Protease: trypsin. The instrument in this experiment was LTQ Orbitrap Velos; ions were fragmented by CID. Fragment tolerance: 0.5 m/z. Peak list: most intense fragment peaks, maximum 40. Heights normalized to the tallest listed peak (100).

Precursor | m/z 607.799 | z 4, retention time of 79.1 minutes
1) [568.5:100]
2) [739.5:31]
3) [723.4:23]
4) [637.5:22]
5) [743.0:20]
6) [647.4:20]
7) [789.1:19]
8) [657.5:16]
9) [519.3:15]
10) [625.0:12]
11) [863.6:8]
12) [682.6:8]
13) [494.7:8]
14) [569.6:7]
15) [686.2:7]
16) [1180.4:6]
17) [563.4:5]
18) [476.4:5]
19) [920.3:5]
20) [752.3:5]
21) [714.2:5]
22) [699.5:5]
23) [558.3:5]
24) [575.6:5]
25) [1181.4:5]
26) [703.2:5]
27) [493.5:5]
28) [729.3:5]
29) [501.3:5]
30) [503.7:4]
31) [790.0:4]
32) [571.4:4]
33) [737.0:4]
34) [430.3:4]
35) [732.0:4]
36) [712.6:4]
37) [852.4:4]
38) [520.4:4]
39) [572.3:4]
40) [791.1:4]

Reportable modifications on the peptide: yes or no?
No, there is none to report.

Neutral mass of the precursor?
The m/z less the proton mass (1.00728), all multiplied by 4, is 2427.167 Da.

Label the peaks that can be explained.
[(568.5, "y10^2"), (739.5, "y13^2"), (743.0, "y20^3"), (647.4, "b12^2"), (789.1, "y14^2"), (519.3, "y5"), (625.0, "y11^2"), (863.6, "b15^2"), (682.6, "y12^2"), (1180.4, "b11"), (1181.4, "b11 isotope"), (501.3, "y5-H2O"), (430.3, "y8^2"), (852.4, "b8"), (520.4, "y5 isotope")]

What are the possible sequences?
AMGIMNSFVNDIFERIAGEASR 0.99

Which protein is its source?
Histone H2B type 1-D (H2BC5, P58876), residues 59 to 80 (shared; other genes: 11).

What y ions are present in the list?
y5, y8, y10, y11, y12, y13, y14 and y20.

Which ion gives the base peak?
m/z 568.5 represents y10^2, namely the last 10 residues (FERIAGEASR), charge 2+.

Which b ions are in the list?
b8, b11, b12 and b15.